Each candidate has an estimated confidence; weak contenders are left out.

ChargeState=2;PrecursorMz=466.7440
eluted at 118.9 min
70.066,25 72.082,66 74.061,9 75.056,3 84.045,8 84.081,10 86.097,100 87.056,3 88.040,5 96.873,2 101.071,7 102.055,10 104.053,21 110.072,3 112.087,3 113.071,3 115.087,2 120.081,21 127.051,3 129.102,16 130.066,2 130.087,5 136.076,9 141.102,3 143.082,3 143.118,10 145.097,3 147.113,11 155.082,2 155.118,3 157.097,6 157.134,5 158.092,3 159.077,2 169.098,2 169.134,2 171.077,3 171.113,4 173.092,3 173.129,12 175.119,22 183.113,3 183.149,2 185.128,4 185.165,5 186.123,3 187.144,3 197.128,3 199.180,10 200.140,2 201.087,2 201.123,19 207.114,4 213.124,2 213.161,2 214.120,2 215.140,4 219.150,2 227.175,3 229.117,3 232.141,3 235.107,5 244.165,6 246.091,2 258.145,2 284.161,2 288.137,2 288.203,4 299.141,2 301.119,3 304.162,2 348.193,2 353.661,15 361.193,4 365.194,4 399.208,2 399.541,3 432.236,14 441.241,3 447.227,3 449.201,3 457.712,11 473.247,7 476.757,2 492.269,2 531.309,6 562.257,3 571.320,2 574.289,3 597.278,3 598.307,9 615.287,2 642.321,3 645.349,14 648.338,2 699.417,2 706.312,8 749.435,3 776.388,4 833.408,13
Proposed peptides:
1) VGMNVAWR (almost certain, 99%)
Calculated monoisotopic mass: 931.4698 Da
Matched intensity: 28%
Termini: one end was not made by the enzyme
Peak identities: Imm-V 72.082; y1 175.119; Imm-M 104.053; a2 129.102; y5 645.349; y3 432.236; y7 833.408; b2 157.097; y4 531.309; y6 776.388; y1-NH3 158.092; Imm-R-NH3 112.087; Imm-N 87.056; b3 288.137

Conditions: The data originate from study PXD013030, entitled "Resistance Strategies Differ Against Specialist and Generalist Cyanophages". The sample: organism: Synechococcus; treatment: cyanophage infection. Digest: trypsin. Spectra from Q Exactive, fragmentation method HCD.